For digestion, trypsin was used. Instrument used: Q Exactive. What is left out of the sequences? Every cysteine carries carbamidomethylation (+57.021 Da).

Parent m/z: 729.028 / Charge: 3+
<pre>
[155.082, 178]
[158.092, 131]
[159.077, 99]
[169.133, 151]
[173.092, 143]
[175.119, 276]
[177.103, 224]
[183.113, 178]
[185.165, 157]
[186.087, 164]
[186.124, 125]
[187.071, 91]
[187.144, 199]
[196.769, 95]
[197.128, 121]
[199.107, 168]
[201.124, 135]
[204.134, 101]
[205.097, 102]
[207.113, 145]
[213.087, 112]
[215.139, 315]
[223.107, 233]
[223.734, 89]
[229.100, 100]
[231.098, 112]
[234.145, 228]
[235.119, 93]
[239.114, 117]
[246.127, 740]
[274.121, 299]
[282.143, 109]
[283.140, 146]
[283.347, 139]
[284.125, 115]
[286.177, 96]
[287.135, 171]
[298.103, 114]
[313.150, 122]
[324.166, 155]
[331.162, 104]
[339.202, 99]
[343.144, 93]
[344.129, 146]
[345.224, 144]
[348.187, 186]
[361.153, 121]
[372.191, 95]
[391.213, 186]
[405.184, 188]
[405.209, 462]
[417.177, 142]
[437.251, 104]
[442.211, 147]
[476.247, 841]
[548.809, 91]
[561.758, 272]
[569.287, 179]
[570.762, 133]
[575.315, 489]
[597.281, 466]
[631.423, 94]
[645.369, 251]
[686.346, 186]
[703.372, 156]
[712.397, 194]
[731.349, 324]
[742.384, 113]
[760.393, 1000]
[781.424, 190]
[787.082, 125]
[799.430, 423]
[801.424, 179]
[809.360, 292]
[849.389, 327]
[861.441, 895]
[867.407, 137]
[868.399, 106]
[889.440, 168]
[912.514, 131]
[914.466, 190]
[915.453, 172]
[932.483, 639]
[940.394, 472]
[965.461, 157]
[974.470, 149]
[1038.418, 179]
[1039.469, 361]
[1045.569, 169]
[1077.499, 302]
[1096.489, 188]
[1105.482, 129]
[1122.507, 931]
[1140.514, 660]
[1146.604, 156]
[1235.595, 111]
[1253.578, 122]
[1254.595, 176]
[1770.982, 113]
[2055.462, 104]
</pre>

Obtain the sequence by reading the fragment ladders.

At charge 3+, a precursor m/z of 729.028 gives a neutral mass of 2184.062 Da.

Series: y; read from: C-terminus; start: water plus a proton (19.018):
y2 234.145: +215.127 = a gap that may be K + S (this step gives no order)
y3 348.187: +114.042 = N
y4 405.209: +57.022 = G
y5 476.247: +71.038 = A
y6 575.315: +99.068 = V
y7 703.372: +128.057 = Q
y8 760.393: +57.021 = G
y9 861.441: +101.048 = T
y10 932.483: +71.042 = A
y11 1045.569: +113.086 = L/I
y12 1146.604: +101.035 = T
Beyond the last y ion, up to the whole peptide (MH+): 1038.47 = a stretch that the mass alone does not identify

In the b series, reading runs from the N-terminus and begins at a proton (1.007):
b2 274.121: +273.114 = a gap that may be C(+57.02) + L/I, or S + W (this step gives no order)
b3 361.153: +87.032 = S
b5 597.281: +236.128 = a gap that may be H + V (this step gives no order)
b7 809.360: +212.079 = a gap that may be D + P (this step gives no order)
b8 940.394: +131.034 = M
b9 1039.469: +99.075 = V
b10 1140.514: +101.045 = T

These steps get as far as (273.114 Da)S(236.128 Da)(212.079 Da)MVTLATGQVAGN(215.127 Da), leaving the gaps open. Leu and Ile weigh the same, so both are written L.

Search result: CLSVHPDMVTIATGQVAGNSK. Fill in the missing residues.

273.114: C[Carbamidomethyl]L, 273.115 by calculation
236.128: VH, 236.127 by calculation
212.079: PD, 212.080 by calculation
215.127: SK, 215.127 by calculation
The peptide's calculated mass is 2184.067 Da.

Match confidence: 99%
Interpreted peaks: AT-H2O internal (155.082) | GQ-CO internal (158.092) | TG internal (159.077) | AT internal (173.092) | LS-H2O internal (183.113) | GQ internal (186.087) | TI-CO internal (187.144) | TI-H2O internal (197.128) | LS internal (201.124) | PD internal (213.087) | TI internal (215.139) | y2 (234.145) | HP internal (235.119) | a2 (246.127) | b2 (274.121) | TIA internal (286.177) | TGQ internal (287.135) | SVH internal (324.166) | y3-NH3 (331.162) | b3-H2O (343.144) | PDM internal (344.129) | y3 (348.187) | b3 (361.153) | y8-NH3++ (372.191) | b7++ (405.184) | y4 (405.209) | LSVH internal (437.251) | b4-H2O (442.211) | y5 (476.247) | b10-H2O++ (561.758) | a5 (569.287) | b10++ (570.762) | y6 (575.315) | b5 (597.281) | y7-NH3 (686.346) | y7 (703.372) | y8-H2O (742.384) | y8 (760.393) | b7 (809.360) | y9 (861.441) | y10-H2O (914.466) | y10-NH3 (915.453) | y10 (932.483) | b8 (940.394) | b9 (1039.469) | y11 (1045.569) | b10-H2O (1122.507) | b10 (1140.514) | y12 (1146.604) | b11-H2O (1235.595)